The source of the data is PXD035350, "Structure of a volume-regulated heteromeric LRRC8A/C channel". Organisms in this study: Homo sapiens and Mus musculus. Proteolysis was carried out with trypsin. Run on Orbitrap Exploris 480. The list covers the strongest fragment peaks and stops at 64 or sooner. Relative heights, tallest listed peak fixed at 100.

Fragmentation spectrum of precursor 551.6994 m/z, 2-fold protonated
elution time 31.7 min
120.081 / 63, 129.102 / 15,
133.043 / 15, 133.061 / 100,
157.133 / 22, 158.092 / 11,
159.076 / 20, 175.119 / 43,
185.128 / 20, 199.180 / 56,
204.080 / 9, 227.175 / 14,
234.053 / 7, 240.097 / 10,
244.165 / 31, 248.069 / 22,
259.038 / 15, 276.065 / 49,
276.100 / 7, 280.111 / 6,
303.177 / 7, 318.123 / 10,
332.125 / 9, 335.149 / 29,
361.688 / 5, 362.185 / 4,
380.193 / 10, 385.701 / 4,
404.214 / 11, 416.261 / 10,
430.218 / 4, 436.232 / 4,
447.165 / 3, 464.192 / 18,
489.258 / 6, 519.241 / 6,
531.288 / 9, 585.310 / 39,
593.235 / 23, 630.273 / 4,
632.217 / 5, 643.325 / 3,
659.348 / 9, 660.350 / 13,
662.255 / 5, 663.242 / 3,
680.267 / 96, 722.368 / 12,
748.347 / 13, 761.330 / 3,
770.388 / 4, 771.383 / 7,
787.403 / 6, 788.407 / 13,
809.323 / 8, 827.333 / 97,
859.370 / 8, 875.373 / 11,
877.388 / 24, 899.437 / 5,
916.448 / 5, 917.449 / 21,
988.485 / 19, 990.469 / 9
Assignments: {"120.08": "Imm-F", "133.04": "Imm-C(cam)", "158.09": "y1-NH3", "175.12": "y1", "248.07": "a2", "276.07": "b2", "318.12": "y2-NH3", "332.13": "y5-NH3++", "335.15": "y2", "447.17": "y3-NH3", "464.19": "y3", "593.24": "y4", "662.26": "y5-H2O", "663.24": "y5-NH3", "680.27": "y5", "809.32": "y6-H2O", "827.33": "y6"}
Proposed sequence: DC[+57.0215]FSEEC[+57.0215]R
Assignment confidence: 99%
Alternative assignments: none close
PTMs: carbamidomethylation on C2 and carbamidomethylation on C7; Calculated monoisotopic mass: 1101.3855 Da; Error: -1.2 ppm; Cleavages seen: 6 of 7; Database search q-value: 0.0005; Precursor neutral mass: 1101.384 Da; Residues the ladder does not order: D1-C2
Another precursor seems to contribute: LLETQDGAEK/2 at m/z 552.28, with b2 227.18, y4 404.21, y5 519.24, y7 748.35, y8 877.39, y9 990.47